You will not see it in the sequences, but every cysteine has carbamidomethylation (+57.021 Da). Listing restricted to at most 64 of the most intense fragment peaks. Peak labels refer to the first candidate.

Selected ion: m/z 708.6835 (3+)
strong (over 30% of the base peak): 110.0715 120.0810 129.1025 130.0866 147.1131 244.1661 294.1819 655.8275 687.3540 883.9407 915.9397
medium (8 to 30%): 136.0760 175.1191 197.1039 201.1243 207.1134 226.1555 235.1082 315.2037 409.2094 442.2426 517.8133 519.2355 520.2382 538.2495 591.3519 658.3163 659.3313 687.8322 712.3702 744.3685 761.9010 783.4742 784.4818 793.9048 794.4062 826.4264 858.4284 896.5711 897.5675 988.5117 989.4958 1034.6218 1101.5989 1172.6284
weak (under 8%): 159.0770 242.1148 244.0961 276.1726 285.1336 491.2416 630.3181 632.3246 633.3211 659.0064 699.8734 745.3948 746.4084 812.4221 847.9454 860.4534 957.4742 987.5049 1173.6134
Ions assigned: 147.1131 -> y1, 294.1819 -> y2, 409.2094 -> y3, 538.2495 -> y4, 442.2426 -> b4, 658.3163 -> b6, 630.3181 -> b11²⁺, 687.8322 -> b12²⁺, 744.3685 -> b13²⁺, 793.9048 -> b14²⁺, 858.4284 -> b15²⁺, 915.9397 -> b16²⁺, 129.1025 -> y1-H2O, 130.0866 -> y1-NH3, 276.1726 -> y2-H2O, 520.2382 -> y4-H2O, 197.1039 -> b2-NH3, 687.3540 -> parent-CH4SO³⁺, 120.0810 -> immonium F, 794.4062 -> b14²⁺ M+1
Best candidate: GRLDSELRGM(+15.99)QDLVEDFK (confidence 99%)
Modified residues: oxidation on M10 | Formula: C89H146N26O32S | Precursor error: -1.4 ppm | Intensity explained: 48% | Bonds covered: 9 of 17 | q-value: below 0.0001 | Organism: Homo sapiens

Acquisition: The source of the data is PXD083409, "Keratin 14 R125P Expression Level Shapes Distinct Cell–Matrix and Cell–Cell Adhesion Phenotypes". The specimen is from Homo sapiens. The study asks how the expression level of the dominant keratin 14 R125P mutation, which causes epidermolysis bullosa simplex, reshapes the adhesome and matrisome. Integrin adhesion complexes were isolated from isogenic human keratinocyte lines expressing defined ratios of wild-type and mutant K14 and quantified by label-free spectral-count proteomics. Recorded for this sample: material: integrin adhesion complexes from keratinocytes; time: 72 h culture; extract: DTBP-crosslinked integrin adhesion complex isolation, in-gel trypsin digestion. The enzyme used for digestion was trypsin. Spectra from Q Exactive HF.